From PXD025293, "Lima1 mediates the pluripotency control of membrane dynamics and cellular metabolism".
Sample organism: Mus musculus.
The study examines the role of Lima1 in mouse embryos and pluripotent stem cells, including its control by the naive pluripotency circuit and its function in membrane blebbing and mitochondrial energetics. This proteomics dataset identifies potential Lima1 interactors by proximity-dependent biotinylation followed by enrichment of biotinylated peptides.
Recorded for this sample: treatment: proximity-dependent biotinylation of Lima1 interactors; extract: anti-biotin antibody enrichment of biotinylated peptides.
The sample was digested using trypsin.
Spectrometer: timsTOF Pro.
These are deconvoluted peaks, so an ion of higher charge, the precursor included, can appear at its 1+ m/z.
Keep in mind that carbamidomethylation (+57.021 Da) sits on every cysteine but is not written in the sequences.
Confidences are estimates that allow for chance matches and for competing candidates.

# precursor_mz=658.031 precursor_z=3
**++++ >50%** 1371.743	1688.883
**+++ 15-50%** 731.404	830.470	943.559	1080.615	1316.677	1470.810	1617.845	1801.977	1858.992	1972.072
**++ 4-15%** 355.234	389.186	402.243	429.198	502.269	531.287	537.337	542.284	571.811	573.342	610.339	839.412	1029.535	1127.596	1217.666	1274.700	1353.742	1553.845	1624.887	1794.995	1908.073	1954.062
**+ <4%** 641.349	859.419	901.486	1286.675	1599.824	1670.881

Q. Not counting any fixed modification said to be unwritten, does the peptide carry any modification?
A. Yes. Reportable: oxidation on M5.

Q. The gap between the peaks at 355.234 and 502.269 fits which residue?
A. Observed 147.035, residue mass 147.035, matched to methionine (M) with oxidation.

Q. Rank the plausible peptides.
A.
1. LGLAM[+15.9949]VPGHHIVSIEVQR (prob. 99%)

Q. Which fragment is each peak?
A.
355.23	b(4)
389.19	internal-GLAM[+15.9949]
402.24	y(3)
429.20	internal-PGHH
502.27	b(5)
531.29	y(4)
537.34	b(6)-CH4SO
542.28	internal-PGHHI
571.81	b(11)++
641.35	internal-PGHHIV
731.40	y(6)
830.47	y(7)
901.49	y(16)++
943.56	y(8)
1029.54	b(10)
1080.62	y(9)
1217.67	y(10)
1274.70	y(11)
1353.74	y(12)-H2O
1371.74	y(12)
1470.81	y(13)
1553.85	y(14)-CH4SO
1599.82	y(14)-H2O
1617.85	y(14)
1624.89	y(15)-CH4SO
1670.88	y(15)-H2O
1688.88	y(15)
1795.00	y(17)-CH4SO
1801.98	y(16)
1858.99	y(17)
1972.07	parent

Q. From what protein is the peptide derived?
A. N-alpha-acetyltransferase 38, NatC auxiliary subunit (Naa38, Q9D2U5), residues 99 to 116.